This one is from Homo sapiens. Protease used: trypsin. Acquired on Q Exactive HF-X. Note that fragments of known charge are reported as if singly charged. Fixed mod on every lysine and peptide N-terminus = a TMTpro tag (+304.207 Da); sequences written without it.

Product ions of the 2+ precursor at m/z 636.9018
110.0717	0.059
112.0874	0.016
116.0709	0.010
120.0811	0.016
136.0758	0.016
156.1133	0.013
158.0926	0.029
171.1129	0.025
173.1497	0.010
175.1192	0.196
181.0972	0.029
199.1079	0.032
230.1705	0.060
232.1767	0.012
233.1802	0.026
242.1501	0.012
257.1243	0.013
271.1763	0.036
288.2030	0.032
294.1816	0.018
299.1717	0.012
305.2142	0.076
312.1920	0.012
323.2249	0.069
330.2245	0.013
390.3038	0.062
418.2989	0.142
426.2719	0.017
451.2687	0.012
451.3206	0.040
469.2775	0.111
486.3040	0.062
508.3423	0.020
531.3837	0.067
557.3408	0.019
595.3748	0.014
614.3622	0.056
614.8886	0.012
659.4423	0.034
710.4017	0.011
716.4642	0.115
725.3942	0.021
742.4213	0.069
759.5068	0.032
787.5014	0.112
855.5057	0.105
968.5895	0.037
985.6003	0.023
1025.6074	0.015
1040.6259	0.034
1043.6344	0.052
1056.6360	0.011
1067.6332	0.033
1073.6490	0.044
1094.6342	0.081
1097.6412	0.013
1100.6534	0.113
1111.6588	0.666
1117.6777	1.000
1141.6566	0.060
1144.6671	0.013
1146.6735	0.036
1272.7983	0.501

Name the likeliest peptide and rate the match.
LIQGAPTIR
Estimated confidence: 99%

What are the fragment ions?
{"112.0874": "immonium R-NH3", "158.0926": "y1-NH3", "175.1192": "y1", "257.1243": "internal QGA", "271.1763": "y2-NH3", "288.2030": "y2", "294.1816": "internal PTI-H2O", "299.1717": "y6-NH3^2+", "305.2142": "intact tag", "312.1920": "internal PTI", "390.3038": "a1", "418.2989": "b1", "469.2775": "y4-NH3", "486.3040": "y4", "531.3837": "b2", "557.3408": "y5", "614.3622": "y6", "659.4423": "b3", "716.4642": "b4", "725.3942": "y7-NH3", "742.4213": "y7", "759.5068": "a5", "787.5014": "b5", "855.5057": "y8", "985.6003": "b7", "1272.7983": "parent"}

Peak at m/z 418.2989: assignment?
The peak at m/z 418.2989 is assigned to b1, which represents the first residue (L), charge 1+.

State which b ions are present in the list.
b1, b2, b3, b4, b5 and b7.

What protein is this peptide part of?
Insulin-like growth factor-binding protein 2 (IGFBP2, P18065), residues 293 to 301.